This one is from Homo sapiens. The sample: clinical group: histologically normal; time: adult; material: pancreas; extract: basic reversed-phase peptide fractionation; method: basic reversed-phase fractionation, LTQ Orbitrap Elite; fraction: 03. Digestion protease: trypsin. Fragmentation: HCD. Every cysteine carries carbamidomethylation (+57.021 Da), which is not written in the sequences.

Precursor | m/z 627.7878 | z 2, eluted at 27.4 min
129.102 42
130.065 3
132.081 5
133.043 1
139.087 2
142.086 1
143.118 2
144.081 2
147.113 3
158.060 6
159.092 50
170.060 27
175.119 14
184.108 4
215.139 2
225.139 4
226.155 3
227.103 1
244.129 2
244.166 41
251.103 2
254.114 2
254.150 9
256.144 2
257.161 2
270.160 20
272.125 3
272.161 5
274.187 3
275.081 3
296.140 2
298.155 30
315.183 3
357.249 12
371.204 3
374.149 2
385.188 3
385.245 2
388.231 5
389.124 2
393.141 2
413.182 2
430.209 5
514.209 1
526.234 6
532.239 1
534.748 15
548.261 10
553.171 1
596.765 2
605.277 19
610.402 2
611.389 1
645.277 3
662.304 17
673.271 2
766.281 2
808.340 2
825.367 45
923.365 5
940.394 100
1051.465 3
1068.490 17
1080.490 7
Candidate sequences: {"WKDYNCNVR": 0.99}
Mods: only the fixed ones
Molecular formula: C54H79N17O16S
Calculated monoisotopic mass: 1253.5611 Da
Intensity explained: 58%
Bonds covered: 8 of 8
Neutral mass: 1253.561 Da
Residues the ladder does not order: none
Annotation: 133.043 = imm. C(cam); 159.092 = imm. W; 175.119 = y1+; 244.129 = internal KD; 257.161 = y2-NH3+; 274.187 = y2+; 275.081 = internal NC; 298.155 = b2-NH3+; 315.183 = b2+; 371.204 = y3-NH3+; 374.149 = internal CNV; 388.231 = y3+; 389.124 = internal NCN; 393.141 = internal DYN; 430.209 = b3+; 526.234 = y8-NH3++; 534.748 = y8++; 548.261 = y4+; 553.171 = internal DYNC; 645.277 = y5-NH3+; 662.304 = y5+; 808.340 = y6-NH3+; 825.367 = y6+; 923.365 = y7-NH3+; 940.394 = y7+; 1051.465 = y8-NH3+; 1068.490 = y8+